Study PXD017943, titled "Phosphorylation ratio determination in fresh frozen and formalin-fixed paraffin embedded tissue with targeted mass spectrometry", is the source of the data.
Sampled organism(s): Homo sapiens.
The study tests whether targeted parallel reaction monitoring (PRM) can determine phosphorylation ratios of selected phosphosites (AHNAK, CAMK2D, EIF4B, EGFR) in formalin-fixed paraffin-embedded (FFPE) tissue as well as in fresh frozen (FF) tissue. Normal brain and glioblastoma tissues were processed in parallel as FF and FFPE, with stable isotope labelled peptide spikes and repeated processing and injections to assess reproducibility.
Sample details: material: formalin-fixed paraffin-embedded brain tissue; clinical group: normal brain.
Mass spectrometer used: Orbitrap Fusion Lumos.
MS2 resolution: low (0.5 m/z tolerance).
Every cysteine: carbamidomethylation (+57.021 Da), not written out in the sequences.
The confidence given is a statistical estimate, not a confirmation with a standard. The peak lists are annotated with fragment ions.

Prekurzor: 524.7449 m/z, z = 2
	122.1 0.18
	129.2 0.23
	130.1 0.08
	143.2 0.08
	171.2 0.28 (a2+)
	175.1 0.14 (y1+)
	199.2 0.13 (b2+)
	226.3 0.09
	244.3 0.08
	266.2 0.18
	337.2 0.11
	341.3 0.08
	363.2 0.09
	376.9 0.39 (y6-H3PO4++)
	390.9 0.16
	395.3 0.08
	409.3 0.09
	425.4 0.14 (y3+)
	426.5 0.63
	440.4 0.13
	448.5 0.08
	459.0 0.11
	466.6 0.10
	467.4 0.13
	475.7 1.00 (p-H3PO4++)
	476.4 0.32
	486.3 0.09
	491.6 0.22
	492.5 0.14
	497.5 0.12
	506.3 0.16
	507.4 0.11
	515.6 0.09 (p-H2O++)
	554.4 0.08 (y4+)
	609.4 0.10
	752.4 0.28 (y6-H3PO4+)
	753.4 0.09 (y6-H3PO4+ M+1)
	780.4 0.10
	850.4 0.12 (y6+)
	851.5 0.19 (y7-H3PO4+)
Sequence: VVS[+79.9663]EEHLR
Confidence: secure, 99%
PTMs: phosphorylation on S3
Formula: C41H70N13O17P
Theoretical neutral mass: 1047.4750 Da
Error: +0.2 ppm
Cleavages seen: 4 of 7
Protein match: Cysteine-rich hydrophobic domain-containing protein 1 (CHIC1, Q5VXU3)
Location: 75-82
Observed mass: 1047.475 Da